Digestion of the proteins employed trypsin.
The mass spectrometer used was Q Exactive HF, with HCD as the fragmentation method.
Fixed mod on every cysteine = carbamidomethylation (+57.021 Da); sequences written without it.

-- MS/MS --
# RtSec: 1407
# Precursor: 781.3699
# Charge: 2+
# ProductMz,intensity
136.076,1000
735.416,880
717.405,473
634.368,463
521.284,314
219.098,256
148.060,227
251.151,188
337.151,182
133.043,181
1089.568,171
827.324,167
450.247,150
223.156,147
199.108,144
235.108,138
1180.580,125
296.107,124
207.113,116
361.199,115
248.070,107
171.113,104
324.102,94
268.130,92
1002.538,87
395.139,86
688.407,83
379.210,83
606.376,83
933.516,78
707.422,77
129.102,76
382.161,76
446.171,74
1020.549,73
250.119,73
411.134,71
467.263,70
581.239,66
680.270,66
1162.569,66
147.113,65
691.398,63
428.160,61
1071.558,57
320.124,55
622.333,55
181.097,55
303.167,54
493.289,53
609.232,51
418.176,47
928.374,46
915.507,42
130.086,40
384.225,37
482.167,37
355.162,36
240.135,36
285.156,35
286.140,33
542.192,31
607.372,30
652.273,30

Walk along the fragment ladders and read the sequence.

Precursor m/z 781.3699, charge 2+, neutral mass 1560.725 Da.

y ladder from the C-terminus, baseline water + proton = 19.018:
y1 148.060: +129.042 = E
y2 219.098: +71.038 = A
y3 382.161: +163.063 = Y
y4 542.192: +160.031 = C(+57.02)
y? 827.324: +285.132 = a mass that would fit E + R, or V + W
y? 928.374: +101.050 = T
From the last y ion up to MH+: 633.36 = residues not identified by this step

Take a proton (1.007) as the start and read the b series from the N-terminus:
b2 251.151: +250.144 = a mass that would fit H + L/I
b3 379.210: +128.059 = Q
b4 450.247: +71.037 = A
b5 521.284: +71.037 = A
b6 634.368: +113.084 = L/I
b7 735.416: +101.048 = T
b9 933.516: +198.100 = a mass that would fit P + T
b10 1020.549: +87.033 = S
b11 1180.580: +160.031 = C(+57.02)
Subtract the last b ion from the whole peptide (MH+, less water): 363.14 = residues not identified by this step

Combined: <gap 250.144>QAALT<gap 198.100>SCYAE. These steps give only the mass of each gap. L stands for leucine or isoleucine, which have the same mass.

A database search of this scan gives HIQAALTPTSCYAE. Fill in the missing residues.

The gap of 250.144 is HI, calculated 250.143.
The gap of 198.100 is PT, calculated 198.100.
Its calculated mass is 1560.724 Da, and the precursor gives 1560.725.

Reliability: firm, 99%
Peak annotations:
133.043 immonium C(cam)
136.076 immonium Y
148.060 y1
171.113 internal TP-28
181.097 internal TP-18
199.108 internal TP
207.113 internal YA-28
219.098 y2
223.156 a2
235.108 internal YA
248.070 internal SC
251.151 b2
268.130 internal PTS-18
286.140 internal PTS
296.107 internal CY-28
324.102 internal CY
361.199 b3-18
379.210 b3
382.161 y3
384.225 internal IQAA
395.139 internal CYA
411.134 internal SCY
446.171 internal PTSC
450.247 b4
467.263 b9(2+)
482.167 internal SCYA
493.289 a5
521.284 b5
542.192 y4
606.376 a6
609.232 internal PTSCY
634.368 b6
680.270 internal PTSCYA
707.422 a7
717.405 b7-18
735.416 b7
827.324 y7
915.507 b9-18
928.374 y8
933.516 b9
1002.538 b10-18
1020.549 b10
1162.569 b11-18
1180.580 b11